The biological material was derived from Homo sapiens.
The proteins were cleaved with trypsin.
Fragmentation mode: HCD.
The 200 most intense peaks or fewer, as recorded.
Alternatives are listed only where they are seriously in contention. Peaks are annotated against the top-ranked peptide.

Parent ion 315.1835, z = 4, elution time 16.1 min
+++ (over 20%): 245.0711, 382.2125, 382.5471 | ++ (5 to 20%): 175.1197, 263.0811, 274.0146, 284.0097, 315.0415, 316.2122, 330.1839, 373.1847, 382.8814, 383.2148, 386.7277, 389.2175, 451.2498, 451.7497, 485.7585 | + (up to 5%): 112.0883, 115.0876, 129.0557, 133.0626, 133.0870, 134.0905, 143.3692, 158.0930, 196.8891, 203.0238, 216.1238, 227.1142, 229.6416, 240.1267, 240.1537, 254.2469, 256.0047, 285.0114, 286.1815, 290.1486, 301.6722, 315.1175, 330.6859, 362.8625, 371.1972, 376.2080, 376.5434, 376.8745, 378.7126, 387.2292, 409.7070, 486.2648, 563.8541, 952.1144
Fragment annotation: 175.12 y1, 290.15 y2, 389.22 y3, 301.67 y5(2+), 330.18 y6(2+), 386.73 y7(2+), 451.25 y8(2+), 382.21 y10(3+), 158.09 y1-NH3, 373.18 internal-SRE, 112.09 imm. R-NH3, 330.69 y6(2+) 13C, 382.55 y10(3+) 13C, 382.88 y10(3+) 13C2, 383.21 y10(3+) 13C3, 387.23 y7(2+) 13C, 451.75 y8(2+) 13C
Proposed sequence: LSRELGGRVDR, probability 99%
PTMs: none | Elemental formula: C51H92N20O17 | Precursor error: +7.9 ppm | Matched intensity: 64%